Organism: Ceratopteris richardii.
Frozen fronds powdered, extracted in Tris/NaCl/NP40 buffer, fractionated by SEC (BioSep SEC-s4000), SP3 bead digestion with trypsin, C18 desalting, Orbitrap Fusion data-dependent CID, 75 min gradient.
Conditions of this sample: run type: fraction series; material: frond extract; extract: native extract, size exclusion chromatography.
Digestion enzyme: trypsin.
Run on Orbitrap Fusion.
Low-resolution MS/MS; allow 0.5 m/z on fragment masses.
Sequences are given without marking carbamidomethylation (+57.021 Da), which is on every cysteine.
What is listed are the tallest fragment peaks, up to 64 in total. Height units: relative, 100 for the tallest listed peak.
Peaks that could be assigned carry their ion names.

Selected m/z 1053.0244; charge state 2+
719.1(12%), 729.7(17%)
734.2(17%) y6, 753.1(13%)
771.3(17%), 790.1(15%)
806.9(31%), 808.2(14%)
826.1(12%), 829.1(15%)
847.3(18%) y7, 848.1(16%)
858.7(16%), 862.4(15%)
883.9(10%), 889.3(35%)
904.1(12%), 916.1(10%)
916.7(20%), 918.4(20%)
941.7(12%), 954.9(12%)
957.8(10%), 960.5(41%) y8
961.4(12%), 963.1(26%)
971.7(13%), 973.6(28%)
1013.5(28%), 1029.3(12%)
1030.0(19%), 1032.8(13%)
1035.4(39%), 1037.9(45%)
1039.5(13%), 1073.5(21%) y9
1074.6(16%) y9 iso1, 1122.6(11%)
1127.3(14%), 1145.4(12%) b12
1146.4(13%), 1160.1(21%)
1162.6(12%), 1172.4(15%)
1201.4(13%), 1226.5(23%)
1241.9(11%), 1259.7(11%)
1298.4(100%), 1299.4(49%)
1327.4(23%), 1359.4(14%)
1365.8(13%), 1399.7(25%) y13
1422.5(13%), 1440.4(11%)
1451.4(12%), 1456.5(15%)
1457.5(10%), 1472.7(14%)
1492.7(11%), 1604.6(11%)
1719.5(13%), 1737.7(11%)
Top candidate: SVAEDFGTPGAILLDSEVER
Confidence in the match: fairly high
Other contenders: nothing close
Error: +0.9 ppm; Cleavages seen: 5 of 19; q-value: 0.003; Organism: Ceratopteris richardii; Precursor neutral mass: 2104.034 Da; Cleavage: one end was not made by the enzyme; Order taken from the database: S1-G7, T8-A11, D15-R20